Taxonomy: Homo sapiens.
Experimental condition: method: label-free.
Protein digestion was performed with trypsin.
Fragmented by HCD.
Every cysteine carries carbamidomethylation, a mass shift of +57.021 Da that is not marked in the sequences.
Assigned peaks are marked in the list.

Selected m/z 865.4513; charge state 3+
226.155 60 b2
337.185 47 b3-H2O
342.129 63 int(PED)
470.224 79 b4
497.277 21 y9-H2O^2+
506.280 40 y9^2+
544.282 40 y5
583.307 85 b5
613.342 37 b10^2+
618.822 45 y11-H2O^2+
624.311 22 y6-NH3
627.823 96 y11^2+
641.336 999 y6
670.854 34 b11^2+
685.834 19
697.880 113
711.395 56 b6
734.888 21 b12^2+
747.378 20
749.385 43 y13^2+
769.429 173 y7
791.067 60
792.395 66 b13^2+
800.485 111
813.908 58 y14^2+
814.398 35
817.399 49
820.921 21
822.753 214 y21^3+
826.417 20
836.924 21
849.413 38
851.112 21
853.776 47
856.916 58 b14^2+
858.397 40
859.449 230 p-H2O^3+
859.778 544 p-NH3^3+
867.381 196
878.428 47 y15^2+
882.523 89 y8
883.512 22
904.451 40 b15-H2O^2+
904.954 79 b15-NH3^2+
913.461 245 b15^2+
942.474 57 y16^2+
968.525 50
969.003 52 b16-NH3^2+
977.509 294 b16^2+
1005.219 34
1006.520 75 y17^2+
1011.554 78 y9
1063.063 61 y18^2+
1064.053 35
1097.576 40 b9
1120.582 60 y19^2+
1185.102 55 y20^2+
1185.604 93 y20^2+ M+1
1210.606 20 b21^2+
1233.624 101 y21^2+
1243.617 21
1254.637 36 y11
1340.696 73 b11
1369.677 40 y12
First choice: KPEDIKKEEKDQDELKPGPTNR - near certain, 99%
Modified residues: none; Chemical formula: C110H184N32O40; Precursor mass error: -1.0 ppm; Source protein: Scaffold attachment factor B2 (SAFB2, Q14151); Location: 536-557; Organism: Homo sapiens; Order not fixed by the main ion series: G18-N21